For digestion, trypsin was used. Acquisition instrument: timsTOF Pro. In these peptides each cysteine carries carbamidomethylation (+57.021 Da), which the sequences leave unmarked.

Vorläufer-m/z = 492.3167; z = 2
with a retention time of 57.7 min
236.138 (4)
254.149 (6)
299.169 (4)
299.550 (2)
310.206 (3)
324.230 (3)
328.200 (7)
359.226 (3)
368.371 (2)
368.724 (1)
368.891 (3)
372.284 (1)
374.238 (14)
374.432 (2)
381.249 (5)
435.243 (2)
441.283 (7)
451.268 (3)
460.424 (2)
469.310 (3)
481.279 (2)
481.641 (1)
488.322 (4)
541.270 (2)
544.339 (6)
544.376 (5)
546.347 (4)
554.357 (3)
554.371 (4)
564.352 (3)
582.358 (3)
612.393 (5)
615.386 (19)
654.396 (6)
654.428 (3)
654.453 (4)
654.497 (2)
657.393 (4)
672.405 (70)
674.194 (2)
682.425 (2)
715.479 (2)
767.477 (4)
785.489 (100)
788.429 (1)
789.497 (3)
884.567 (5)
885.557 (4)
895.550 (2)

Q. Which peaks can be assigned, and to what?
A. 374.238 = y(4), 544.339 = y(6), 615.386 = y(7), 672.405 = y(8), 785.489 = y(9), 884.567 = y(10), 299.169 = internal IGAG

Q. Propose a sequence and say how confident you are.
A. VVIGAGLGLGK 99%

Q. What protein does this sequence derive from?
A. ATP synthase subunit c (atpE, A0A1B2TZ51), residues 13 to 23.

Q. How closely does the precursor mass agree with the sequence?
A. Theoretical m/z 492.3160; mass error +1.4 ppm.

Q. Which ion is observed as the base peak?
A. Ion y(9) is the peak at m/z 785.489: the last 9 residues (IGAGLGLGK), charge 1+.

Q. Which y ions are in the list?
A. y4, y6, y7, y8, y9 and y10.